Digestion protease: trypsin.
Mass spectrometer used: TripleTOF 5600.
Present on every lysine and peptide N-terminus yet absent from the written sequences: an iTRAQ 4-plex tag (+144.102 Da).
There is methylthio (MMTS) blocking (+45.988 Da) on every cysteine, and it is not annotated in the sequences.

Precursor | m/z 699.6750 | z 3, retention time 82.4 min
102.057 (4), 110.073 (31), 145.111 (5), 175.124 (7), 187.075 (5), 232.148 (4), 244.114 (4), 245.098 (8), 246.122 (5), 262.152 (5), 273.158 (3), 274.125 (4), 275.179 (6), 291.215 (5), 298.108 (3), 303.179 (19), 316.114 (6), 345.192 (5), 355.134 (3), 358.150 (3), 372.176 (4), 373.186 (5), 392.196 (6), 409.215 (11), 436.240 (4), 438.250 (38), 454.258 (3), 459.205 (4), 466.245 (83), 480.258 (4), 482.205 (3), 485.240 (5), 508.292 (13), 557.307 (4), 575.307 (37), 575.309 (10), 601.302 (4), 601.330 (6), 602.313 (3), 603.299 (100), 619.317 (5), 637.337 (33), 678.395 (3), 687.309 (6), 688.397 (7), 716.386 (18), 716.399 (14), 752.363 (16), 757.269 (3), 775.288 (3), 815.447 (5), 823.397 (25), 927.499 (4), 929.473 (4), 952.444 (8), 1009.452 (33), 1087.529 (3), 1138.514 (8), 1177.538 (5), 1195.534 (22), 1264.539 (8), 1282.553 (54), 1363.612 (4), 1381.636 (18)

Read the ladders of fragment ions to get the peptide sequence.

Taking the precursor at m/z 699.6750 with its charge of 3+, we get a neutral mass of 2096.003 Da.

y fragments, read from the C-terminus, starting with one water and one proton (19.018):
y2 262.152: +243.134 = maybe R + S; order not shown
y3 409.215: +147.063 = F
y4 508.292: +99.077 = V
y5 637.337: +129.045 = E
y6 752.363: +115.026 = D
y7 823.397: +71.034 = A
y8 952.444: +129.047 = E
y9 1009.452: +57.008 = G
y10 1138.514: +129.062 = E
y11 1195.534: +57.020 = G
y12 1282.553: +87.019 = S
y13 1381.636: +99.083 = V
MH+ minus the last y ion: 715.37 = residues left unassigned

We read the b series from the N-terminus, starting from a proton (1.007):
b2 303.179: +302.172 = maybe A + S, or G + T, after taking off the terminal +144.10; order not shown
b3 466.245: +163.066 = Y
b4 603.299: +137.054 = H
b5 716.386: +113.087 = L/I
b6 815.447: +99.061 = V

From these steps alone: (302.172 Da)YHLVSGEGEADEVF(243.134 Da). Any L could be I.

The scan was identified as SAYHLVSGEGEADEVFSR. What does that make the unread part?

Gap 302.172 -> [iTRAQ4plex]-SA (302.171)
Gap 243.134 -> SR (243.133)
Whole peptide: calculated 2095.993 Da, measured 2096.003.

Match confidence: near certain
Explained peaks:
603.299  b4
466.245  b3
1282.553  y12
438.250  a3
575.307  a4
637.337  y5
1009.452  y9
110.073  imm(H)
823.397  y7
1195.534  y11
303.179  b2
1381.636  y13
716.386  b5
752.363  y6
508.292  y4
409.215  y3
1138.514  y10
1264.539  y12-H2O
952.444  y8
392.196  y3-NH3
275.179  a2
316.114  internal EGE
262.152  y2
145.111  whole tag
619.317  y5-H2O
815.447  b6
1363.612  y13-H2O
480.258  b8 2+